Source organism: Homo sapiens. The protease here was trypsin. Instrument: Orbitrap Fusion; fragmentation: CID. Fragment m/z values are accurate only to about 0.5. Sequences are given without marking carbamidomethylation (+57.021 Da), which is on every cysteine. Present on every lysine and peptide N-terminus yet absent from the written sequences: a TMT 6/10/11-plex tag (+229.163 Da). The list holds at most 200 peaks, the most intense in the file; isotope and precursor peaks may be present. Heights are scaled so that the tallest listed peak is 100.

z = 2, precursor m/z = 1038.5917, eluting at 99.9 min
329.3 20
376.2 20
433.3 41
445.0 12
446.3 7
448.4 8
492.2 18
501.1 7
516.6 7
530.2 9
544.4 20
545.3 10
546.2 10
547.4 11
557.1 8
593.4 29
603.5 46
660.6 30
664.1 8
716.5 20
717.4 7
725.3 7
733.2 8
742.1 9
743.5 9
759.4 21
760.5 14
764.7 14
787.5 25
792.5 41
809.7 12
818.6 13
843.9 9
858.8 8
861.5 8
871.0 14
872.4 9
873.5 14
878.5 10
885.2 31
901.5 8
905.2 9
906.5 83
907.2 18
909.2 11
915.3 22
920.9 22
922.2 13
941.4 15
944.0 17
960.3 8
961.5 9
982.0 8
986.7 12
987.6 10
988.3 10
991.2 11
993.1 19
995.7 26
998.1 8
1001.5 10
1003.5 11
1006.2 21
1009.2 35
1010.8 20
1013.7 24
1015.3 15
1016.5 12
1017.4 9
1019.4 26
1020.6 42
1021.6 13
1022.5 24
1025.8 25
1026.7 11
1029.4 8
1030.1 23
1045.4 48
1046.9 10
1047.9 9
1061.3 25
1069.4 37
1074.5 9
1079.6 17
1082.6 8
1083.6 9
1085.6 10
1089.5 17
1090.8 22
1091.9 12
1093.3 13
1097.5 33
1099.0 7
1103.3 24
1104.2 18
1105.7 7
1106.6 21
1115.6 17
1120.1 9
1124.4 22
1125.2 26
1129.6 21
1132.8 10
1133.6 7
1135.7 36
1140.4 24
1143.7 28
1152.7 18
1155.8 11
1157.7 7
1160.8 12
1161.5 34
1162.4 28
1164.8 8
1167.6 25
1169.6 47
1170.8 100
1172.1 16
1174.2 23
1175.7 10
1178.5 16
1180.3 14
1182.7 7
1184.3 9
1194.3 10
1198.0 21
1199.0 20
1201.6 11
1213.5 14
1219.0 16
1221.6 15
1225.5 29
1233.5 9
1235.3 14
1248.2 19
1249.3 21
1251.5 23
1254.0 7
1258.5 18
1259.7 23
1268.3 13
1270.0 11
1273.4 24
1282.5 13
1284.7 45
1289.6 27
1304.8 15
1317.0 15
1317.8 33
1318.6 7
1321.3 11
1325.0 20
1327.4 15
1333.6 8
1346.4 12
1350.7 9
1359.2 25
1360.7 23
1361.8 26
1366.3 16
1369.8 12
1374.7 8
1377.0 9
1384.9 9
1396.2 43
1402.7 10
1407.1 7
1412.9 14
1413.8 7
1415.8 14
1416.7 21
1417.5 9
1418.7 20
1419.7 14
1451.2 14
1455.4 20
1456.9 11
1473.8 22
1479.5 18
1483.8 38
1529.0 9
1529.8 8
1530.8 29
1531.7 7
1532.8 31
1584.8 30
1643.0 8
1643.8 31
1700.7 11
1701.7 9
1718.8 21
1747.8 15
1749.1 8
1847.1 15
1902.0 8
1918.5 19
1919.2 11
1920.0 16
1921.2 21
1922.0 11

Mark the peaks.
376.2 is y1 | 433.3 is y2 | 603.5 is y4 | 716.5 is y5 | 787.5 is y6 | 1170.8 is y10 | 1284.7 is y11 | 1412.9 is y12 | 1483.8 is y13 | 1584.8 is y14 | 1747.8 is y15 | 329.3 is b1 | 492.2 is b2 | 593.4 is b3 | 792.5 is b5 | 906.5 is b6 | 1003.5 is b7 | 1161.5 is b9 | 1289.6 is b10 | 1360.7 is b11 | 1473.8 is b12 | 1530.8 is b13 | 1643.8 is b14 | 878.5 is a6 | 717.4 is y5 isotope | 1162.4 is b9 isotope | 1413.8 is y12 isotope | 1531.7 is b13 isotope

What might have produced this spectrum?
VYTAQNPSAQALGLGK [0.99]

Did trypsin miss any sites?
No site was missed.

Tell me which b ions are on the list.
b1, b2, b3, b5, b6, b7, b9, b10, b11, b12, b13 and b14.

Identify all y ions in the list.
y1, y2, y4, y5, y6, y10, y11, y12, y13, y14 and y15.

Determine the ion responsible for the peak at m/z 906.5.
The ion observed at m/z 906.5 is b6. It represents the first 6 residues (VYTAQN), charge 1+.